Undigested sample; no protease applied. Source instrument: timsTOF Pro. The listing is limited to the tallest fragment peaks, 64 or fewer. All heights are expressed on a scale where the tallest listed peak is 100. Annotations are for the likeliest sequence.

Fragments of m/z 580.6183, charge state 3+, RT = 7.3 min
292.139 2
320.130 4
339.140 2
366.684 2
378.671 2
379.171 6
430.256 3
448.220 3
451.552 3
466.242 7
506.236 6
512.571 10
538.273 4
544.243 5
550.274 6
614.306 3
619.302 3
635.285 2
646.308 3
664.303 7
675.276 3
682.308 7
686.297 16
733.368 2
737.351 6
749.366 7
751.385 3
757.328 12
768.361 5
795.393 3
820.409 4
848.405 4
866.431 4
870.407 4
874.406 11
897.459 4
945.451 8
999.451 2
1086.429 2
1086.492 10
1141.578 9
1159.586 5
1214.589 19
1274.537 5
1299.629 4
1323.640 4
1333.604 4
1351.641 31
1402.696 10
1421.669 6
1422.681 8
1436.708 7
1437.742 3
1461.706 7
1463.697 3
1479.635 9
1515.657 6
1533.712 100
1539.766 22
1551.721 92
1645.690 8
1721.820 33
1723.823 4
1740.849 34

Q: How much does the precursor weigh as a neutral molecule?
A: 1738.833 Da, from (m/z − 1.00728) × 3.

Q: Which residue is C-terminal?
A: G, glycine.

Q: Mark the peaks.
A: 737.35 y6, 874.41 y7, 945.45 y8, 1402.70 y12, 1539.77 y13, 466.24 b4, 682.31 b6, 795.39 b7, 866.43 b8, 1159.59 b10, 1436.71 b12, 1551.72 b13, 320.13 b3-18, 448.22 b4-18, 664.30 b6-18, 848.41 b8-18, 1141.58 b10-18, 1533.71 b13-18

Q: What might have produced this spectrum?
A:
1) EAHKSEIAHRYNDLG 99%